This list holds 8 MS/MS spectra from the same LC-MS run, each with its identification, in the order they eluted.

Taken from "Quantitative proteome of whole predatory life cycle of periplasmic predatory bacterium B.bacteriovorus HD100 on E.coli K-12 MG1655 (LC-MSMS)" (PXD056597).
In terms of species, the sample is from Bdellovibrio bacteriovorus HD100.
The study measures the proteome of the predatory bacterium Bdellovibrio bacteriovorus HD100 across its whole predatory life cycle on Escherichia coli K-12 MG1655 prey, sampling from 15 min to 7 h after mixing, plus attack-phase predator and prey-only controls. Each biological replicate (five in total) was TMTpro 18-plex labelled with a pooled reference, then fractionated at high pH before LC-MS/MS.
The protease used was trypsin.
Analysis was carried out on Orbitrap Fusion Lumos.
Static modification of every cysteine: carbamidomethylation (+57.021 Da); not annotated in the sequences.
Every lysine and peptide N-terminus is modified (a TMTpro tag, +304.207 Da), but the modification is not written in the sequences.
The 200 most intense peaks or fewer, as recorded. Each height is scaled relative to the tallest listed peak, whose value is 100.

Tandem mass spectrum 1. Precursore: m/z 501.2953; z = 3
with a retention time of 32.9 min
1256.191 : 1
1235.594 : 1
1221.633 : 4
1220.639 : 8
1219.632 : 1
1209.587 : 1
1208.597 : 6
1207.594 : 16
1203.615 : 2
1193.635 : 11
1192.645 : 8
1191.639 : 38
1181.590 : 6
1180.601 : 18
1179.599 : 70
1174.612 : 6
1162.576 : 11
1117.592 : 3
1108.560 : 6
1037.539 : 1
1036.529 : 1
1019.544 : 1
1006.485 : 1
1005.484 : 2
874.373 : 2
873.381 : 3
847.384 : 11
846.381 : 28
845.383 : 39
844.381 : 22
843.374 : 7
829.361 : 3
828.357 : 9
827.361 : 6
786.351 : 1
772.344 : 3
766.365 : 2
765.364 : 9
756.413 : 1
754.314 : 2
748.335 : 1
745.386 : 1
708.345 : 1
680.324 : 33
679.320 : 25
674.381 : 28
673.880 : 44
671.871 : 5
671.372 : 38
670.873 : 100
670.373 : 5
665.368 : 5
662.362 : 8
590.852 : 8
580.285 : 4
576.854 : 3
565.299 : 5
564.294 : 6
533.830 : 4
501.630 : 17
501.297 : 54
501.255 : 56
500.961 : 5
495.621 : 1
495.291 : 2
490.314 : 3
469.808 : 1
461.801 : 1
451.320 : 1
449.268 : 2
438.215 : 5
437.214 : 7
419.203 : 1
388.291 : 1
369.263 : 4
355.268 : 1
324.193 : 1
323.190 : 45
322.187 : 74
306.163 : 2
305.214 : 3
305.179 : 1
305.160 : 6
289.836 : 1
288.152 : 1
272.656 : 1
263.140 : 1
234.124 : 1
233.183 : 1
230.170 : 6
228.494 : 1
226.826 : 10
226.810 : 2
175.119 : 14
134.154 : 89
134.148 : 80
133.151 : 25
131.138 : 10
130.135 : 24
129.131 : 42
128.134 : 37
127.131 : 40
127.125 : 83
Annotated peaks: 175.119 y1 | 322.187 y2 | 580.285 y5 | 708.345 y6 | 765.364 y7 | 369.263 b1(2+) | 461.801 b3(2+) | 490.314 b4(2+) | 533.830 b5(2+) | 590.852 b6(2+) | 305.160 y2-NH3 | 419.203 y3-NH3 | 748.335 y7-NH3 | 495.291 precursor-H2O(3+) | 501.297 precursor(3+) | 305.214 tag ion | 127.125 reporter | 127.131 reporter | 128.134 reporter | 129.131 reporter | 130.135 reporter | 131.138 reporter | 133.151 reporter | 134.148 reporter | 134.154 reporter | 306.163 y2-NH3+i | 495.621 precursor-H2O(3+)+i | 501.630 precursor(3+)+i | 766.365 y7+i
Leading candidate: KGQGSNFR
P(correct): 99%
Modified residues: only the fixed ones
Precursor mass error: -1.2 ppm
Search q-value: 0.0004

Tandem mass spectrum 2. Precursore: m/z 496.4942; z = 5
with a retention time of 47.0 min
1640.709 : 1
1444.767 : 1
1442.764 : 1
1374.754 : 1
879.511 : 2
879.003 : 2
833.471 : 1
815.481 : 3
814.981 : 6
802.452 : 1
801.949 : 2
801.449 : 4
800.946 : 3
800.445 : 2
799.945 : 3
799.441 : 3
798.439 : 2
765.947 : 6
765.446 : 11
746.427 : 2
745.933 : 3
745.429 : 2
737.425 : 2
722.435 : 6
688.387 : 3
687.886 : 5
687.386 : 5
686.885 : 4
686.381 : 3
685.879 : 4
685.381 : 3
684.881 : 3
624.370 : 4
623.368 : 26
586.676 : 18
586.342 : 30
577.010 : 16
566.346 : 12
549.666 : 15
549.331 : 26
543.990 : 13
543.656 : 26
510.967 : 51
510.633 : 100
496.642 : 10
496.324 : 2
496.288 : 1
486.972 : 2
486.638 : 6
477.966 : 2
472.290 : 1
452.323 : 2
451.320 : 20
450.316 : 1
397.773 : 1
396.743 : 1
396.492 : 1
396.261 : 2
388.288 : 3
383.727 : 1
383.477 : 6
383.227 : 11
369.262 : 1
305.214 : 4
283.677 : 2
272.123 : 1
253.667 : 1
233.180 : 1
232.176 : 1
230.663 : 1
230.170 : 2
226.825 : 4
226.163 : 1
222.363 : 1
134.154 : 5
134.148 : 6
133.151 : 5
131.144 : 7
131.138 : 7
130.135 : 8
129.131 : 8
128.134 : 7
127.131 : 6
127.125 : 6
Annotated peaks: 451.320 y1 | 226.163 y1(2+) | 566.346 y2 | 283.677 y2(2+) | 623.368 y3 | 722.435 y4 | 369.262 b1(2+) | 397.773 b2(2+) | 396.261 b5(3+) | 472.290 b7(3+) | 765.446 b8(2+) | 510.633 b8(3+) | 814.981 b9(2+) | 543.656 b9(3+) | 879.003 b10(2+) | 586.342 b10(3+) | 833.471 y5-NH3 | 272.123 VGD internal | 305.214 tag ion | 127.125 reporter | 127.131 reporter | 128.134 reporter | 129.131 reporter | 130.135 reporter | 131.138 reporter | 131.144 reporter | 133.151 reporter | 134.148 reporter | 134.154 reporter | 452.323 y1+i | 510.967 b8(3+)+i | 543.990 b9(3+)+i | 586.676 b10(3+)+i | 624.370 y3+i | 765.947 b8(2+)+i | 815.481 b9(2+)+i | 879.511 b10(2+)+i
Leading candidate: KGHVRPMDVQVGDK
P(correct): 99%
Modified residues: only the fixed ones
Precursor mass error: -0.5 ppm
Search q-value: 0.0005

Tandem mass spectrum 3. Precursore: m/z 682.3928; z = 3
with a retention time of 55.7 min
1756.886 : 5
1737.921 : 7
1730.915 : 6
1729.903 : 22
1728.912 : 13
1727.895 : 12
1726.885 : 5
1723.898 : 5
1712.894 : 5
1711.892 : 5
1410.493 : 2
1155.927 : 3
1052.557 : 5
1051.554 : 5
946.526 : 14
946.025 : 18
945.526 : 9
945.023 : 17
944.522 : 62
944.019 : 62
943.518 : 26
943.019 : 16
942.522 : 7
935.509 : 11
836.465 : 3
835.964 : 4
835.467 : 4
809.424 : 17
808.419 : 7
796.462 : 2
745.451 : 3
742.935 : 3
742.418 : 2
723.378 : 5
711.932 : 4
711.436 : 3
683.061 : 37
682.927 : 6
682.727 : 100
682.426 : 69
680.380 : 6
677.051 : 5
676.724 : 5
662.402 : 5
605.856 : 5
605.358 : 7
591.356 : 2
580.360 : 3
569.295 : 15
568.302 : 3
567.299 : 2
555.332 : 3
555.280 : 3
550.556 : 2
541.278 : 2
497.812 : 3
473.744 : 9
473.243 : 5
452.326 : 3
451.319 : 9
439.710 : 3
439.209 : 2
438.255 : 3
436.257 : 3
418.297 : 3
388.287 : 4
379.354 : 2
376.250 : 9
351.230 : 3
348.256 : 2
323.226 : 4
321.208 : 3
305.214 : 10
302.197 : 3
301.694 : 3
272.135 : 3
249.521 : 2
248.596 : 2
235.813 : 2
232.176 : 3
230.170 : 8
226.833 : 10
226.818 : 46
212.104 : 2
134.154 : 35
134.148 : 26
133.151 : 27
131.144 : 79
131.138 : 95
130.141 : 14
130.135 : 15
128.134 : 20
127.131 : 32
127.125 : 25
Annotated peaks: 723.378 y6 | 1051.554 y9 | 835.467 y12(2+) | 376.250 b1 | 497.812 b4(2+) | 605.358 b6(2+) | 711.436 b8(2+) | 272.135 y2-NH3 | 796.462 b10-H2O(2+) | 348.256 a1 | 676.724 precursor-NH3(3+) | 305.214 tag ion | 127.125 reporter | 127.131 reporter | 128.134 reporter | 130.135 reporter | 130.141 reporter | 131.138 reporter | 131.144 reporter | 133.151 reporter | 134.148 reporter | 134.154 reporter | 605.856 b6(2+)+i | 711.932 b8(2+)+i | 835.964 y12(2+)+i | 836.465 y12(2+)+2i | 1052.557 y9+i
Leading candidate: AGEKNTIVTSFNR
P(correct): 90%
Modified residues: only the fixed ones
Precursor mass error: +0.2 ppm
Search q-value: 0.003

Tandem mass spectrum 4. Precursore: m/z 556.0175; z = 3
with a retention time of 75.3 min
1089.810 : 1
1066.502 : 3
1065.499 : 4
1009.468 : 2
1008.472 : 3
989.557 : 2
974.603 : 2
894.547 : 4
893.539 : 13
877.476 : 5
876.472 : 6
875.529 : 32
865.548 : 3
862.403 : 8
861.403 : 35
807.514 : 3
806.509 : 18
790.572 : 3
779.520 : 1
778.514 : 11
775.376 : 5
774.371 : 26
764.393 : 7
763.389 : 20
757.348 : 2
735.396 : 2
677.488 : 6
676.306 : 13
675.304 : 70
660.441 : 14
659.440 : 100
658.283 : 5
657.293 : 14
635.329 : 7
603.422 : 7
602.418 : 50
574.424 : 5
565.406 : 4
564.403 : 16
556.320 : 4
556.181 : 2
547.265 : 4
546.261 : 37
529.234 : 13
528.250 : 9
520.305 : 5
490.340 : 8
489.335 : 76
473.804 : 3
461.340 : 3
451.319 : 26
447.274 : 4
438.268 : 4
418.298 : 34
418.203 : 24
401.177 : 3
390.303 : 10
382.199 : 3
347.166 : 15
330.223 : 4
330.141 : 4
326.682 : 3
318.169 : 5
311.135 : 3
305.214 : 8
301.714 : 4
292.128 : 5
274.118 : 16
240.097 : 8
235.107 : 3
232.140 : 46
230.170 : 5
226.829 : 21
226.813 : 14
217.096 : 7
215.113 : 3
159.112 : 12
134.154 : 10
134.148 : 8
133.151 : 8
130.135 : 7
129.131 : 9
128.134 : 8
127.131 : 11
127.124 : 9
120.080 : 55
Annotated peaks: 451.319 y1 | 564.403 y2 | 677.488 y3 | 790.572 y4 | 520.305 b2 | 635.329 b3 | 763.389 b4 | 876.472 b5 | 989.557 b6 | 735.396 a4 | 305.214 tag ion | 127.124 reporter | 127.131 reporter | 128.134 reporter | 129.131 reporter | 130.135 reporter | 133.151 reporter | 134.148 reporter | 134.154 reporter | 565.406 y2+i | 764.393 b4+i | 877.476 b5+i
Leading candidate: SQDQLLLIK
P(correct): 90%
Modified residues: only the fixed ones
Precursor mass error: -0.9 ppm
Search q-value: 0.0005
Probably co-isolated: LALGFSVEQADGR, charge 3, m/z 556.31; its peaks: 232.140 y2 | 347.166 y3 | 418.203 y4 | 489.335 b2 | 546.261 y5 | 602.418 b3 | 659.440 b4 | 675.304 y6 | 774.371 y7 | 806.509 b5 | 861.403 y8 | 893.539 b6 | 1008.472 y9 | 1065.499 y10

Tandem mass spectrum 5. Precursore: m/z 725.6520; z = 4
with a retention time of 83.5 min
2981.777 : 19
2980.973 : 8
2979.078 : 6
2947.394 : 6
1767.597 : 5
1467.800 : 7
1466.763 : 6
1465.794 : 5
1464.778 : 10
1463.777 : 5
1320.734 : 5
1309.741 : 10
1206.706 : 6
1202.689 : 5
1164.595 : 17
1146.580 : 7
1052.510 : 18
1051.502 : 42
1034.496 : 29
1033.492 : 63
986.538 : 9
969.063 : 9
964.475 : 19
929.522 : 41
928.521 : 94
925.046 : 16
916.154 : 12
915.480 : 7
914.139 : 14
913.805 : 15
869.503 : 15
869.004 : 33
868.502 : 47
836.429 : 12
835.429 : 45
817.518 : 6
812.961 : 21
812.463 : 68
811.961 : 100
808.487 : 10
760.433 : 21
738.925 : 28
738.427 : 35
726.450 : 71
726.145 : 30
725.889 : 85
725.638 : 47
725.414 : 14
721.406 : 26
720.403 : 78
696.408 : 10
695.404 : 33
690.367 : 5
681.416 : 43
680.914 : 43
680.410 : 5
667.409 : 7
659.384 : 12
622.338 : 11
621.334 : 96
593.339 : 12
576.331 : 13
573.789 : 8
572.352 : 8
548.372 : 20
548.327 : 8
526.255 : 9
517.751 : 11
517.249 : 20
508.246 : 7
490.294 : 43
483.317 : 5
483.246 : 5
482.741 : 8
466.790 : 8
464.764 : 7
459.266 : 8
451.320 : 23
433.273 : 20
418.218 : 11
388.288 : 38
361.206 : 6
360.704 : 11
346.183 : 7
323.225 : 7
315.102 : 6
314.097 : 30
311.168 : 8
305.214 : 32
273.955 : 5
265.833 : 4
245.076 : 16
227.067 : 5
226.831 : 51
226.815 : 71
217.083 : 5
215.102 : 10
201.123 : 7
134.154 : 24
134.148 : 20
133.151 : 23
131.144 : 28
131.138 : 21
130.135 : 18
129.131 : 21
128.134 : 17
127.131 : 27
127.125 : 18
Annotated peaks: 346.183 y3 | 459.266 y4 | 572.352 y5 | 659.384 y6 | 760.433 y7 | 928.521 y9 | 464.764 y9(2+) | 680.914 y10(2+) | 738.427 y11(2+) | 811.961 y12(2+) | 868.502 y13(2+) | 925.046 y14(2+) | 433.273 b1 | 490.294 b2 | 621.334 b3 | 720.403 b4 | 835.429 b5 | 964.475 b6 | 1051.502 b7 | 1164.595 b8 | 986.538 b12(2+) | 1033.492 b7-H2O | 1146.580 b8-H2O | 593.339 a3 | 201.123 SL internal | 215.102 VD internal | 217.083 ES internal | 227.067 DE-H2O internal | 245.076 DE internal | 695.404 FDK internal | 808.487 LFDK internal | 305.214 tag ion | 127.125 reporter | 127.131 reporter | 128.134 reporter | 129.131 reporter | 130.135 reporter | 131.138 reporter | 131.144 reporter | 133.151 reporter | 134.148 reporter | 134.154 reporter | 622.338 b3+i | 681.416 y10(2+)+i | 696.408 FDK internal+i | 721.406 b4+i | 738.925 y11(2+)+i | 812.463 y12(2+)+i | 812.961 y12(2+)+2i | 836.429 b5+i | 869.004 y13(2+)+i | 869.503 y13(2+)+2i | 929.522 y9+i | 1034.496 b7-H2O+i | 1052.510 b7+i
Leading candidate: QGMVDESLLFDKPATSLIGNR
P(correct): 99%
Modified residues: only the fixed ones
Precursor mass error: +0.6 ppm
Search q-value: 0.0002

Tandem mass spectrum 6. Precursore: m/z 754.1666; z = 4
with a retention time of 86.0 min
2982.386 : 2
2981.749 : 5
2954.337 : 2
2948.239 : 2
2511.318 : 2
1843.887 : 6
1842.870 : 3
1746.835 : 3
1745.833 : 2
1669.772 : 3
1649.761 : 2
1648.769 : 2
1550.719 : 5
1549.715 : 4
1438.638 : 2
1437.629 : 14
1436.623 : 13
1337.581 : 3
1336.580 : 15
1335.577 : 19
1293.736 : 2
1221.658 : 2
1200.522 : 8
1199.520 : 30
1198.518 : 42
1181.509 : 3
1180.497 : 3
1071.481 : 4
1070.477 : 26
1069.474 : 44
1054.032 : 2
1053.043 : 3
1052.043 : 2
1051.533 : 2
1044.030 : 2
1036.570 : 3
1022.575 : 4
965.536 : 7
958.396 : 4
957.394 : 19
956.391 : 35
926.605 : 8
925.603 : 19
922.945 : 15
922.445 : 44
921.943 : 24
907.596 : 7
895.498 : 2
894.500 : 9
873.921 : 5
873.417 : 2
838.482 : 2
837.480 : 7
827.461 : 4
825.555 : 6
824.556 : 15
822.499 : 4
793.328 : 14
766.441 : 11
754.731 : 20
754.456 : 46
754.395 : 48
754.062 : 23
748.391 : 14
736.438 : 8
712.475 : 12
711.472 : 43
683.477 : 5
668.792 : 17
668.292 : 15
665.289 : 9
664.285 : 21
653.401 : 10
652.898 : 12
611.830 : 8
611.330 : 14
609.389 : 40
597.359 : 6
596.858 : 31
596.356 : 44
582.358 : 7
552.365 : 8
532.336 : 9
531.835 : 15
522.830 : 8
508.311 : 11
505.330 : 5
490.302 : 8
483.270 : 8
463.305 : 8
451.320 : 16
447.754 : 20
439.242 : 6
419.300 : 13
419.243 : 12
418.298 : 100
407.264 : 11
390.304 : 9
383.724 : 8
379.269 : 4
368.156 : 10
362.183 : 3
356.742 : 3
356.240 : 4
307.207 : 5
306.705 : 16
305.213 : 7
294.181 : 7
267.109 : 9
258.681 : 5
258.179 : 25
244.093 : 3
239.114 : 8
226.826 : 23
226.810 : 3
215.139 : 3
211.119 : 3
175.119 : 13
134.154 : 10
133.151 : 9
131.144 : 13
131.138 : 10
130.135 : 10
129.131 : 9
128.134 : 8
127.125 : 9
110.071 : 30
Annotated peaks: 451.320 y1 | 552.365 y2 | 609.389 y3 | 822.499 y5 | 1022.575 y7 | 1293.736 y10 | 418.298 b1 | 505.330 b2 | 766.441 b4 | 837.480 b5 | 894.500 b6 | 965.536 b7 | 1036.570 b8 | 1221.658 b10 | 390.304 a1 | 305.213 tag ion | 127.125 reporter | 128.134 reporter | 129.131 reporter | 130.135 reporter | 131.138 reporter | 131.144 reporter | 133.151 reporter | 134.154 reporter | 419.300 b1+i | 838.482 b5+i | 895.498 b6+i
Leading candidate: ISFNAGAANASIDALGLTAENVGTK
P(correct): 99%
Modified residues: only the fixed ones
Precursor mass error: -0.1 ppm
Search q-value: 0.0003
Probably co-isolated: IPPVITHEIYEGWMDR, charge 3, m/z 754.06; its peaks: 175.119 y1 | 664.285 y5 | 711.472 b4 | 793.328 y6 | 824.556 b5 | 925.603 b6 | 956.391 y7 | 1069.474 y8 | 1198.518 y9 | 1335.577 y10 | 1436.623 y11 | 1549.715 y12 | 1648.769 y13 | 1745.833 y14

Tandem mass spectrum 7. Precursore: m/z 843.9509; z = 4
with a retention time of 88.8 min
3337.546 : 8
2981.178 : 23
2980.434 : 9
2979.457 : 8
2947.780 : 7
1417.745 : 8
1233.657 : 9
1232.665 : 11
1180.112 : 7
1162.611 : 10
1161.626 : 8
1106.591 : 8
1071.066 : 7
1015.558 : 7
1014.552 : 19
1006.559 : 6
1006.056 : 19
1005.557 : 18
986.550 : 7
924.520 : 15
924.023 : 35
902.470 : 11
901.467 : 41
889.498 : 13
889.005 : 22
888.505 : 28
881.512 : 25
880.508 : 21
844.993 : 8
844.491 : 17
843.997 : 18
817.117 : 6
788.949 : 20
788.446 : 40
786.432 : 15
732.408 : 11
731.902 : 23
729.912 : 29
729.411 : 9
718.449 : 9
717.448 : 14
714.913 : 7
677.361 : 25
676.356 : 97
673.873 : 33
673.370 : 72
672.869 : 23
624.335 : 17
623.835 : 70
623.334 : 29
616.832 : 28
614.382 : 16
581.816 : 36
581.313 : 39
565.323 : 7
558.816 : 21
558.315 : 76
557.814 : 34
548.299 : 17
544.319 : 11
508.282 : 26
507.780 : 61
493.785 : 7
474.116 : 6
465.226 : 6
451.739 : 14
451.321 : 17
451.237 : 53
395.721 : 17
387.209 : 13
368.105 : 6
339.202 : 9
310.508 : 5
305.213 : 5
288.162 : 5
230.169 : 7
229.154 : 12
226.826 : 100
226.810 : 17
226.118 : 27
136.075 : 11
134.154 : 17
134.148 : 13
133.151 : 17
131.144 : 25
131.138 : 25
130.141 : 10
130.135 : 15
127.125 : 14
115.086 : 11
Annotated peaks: 451.321 y1 | 614.382 y2 | 729.411 y3 | 786.432 y4 | 731.902 y7(2+) | 788.446 y8(2+) | 888.505 y10(2+) | 924.023 y11(2+) | 1005.557 y12(2+) | 1071.066 y13(2+) | 1106.591 y14(2+) | 1180.112 y15(2+) | 548.299 b2 | 676.356 b3 | 901.467 b5 | 1014.552 b6 | 1161.626 b7 | 1232.665 b8 | 339.202 PQI internal | 136.075 Y immonium | 305.213 tag ion | 127.125 reporter | 130.135 reporter | 130.141 reporter | 131.138 reporter | 131.144 reporter | 133.151 reporter | 134.148 reporter | 134.154 reporter | 677.361 b3+i | 732.408 y7(2+)+i | 788.949 y8(2+)+i | 889.005 y10(2+)+i | 902.470 b5+i | 924.520 y11(2+)+i | 1006.056 y12(2+)+i | 1006.559 y12(2+)+2i | 1015.558 b6+i
Leading candidate: QDQPQIFAMYASLLDEKGDYK
P(correct): 99%
Modified residues: only the fixed ones
Precursor mass error: -4.4 ppm
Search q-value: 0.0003

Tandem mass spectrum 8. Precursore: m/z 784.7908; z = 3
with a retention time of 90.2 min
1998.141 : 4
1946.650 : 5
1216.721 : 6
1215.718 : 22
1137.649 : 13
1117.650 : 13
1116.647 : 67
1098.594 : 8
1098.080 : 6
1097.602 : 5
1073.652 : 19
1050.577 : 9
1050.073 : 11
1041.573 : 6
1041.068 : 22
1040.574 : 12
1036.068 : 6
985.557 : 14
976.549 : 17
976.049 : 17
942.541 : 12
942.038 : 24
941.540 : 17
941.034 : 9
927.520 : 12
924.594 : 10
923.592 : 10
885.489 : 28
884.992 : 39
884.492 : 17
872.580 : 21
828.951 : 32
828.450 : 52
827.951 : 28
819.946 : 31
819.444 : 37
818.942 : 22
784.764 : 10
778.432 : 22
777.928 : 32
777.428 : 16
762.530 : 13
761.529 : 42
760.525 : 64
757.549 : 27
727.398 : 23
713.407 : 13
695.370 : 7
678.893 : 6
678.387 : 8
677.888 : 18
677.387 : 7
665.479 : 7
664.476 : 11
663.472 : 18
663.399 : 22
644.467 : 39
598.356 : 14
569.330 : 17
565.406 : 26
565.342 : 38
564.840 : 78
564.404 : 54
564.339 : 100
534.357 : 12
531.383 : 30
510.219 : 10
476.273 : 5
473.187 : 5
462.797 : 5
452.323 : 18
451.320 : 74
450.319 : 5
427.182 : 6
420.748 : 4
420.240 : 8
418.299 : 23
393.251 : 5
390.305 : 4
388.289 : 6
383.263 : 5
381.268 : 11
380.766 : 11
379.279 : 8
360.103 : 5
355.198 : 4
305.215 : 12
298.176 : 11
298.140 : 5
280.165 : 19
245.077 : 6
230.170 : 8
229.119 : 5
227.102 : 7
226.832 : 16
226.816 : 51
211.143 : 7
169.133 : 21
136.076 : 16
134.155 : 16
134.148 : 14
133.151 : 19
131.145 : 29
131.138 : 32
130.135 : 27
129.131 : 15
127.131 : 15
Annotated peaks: 451.320 y1 | 598.356 y2 | 727.398 y3 | 420.748 y4(2+) | 927.520 y5 | 1137.649 y7 | 569.330 y7(2+) | 418.299 b1 | 531.383 b2 | 644.467 b3 | 757.549 b4 | 872.580 b5 | 1116.647 b7 | 1215.718 b8 | 534.357 y2-CH4SO | 663.399 y3-CH4SO | 355.198 y3-H2O(2+) | 1073.652 y7-CH4SO | 390.305 a1 | 280.165 PLS-H2O internal | 298.176 PLS internal | 360.103 DED internal | 473.187 LDED internal | 305.215 tag ion | 127.131 reporter | 129.131 reporter | 130.135 reporter | 131.138 reporter | 131.145 reporter | 133.151 reporter | 134.148 reporter | 134.155 reporter | 452.323 y1+i | 1117.650 b7+i | 1216.721 b8+i
Leading candidate: ILLLDEDVPLSIEM(ox)K
P(correct): 99%
Modified residues: oxidation on M14
Precursor mass error: -0.6 ppm
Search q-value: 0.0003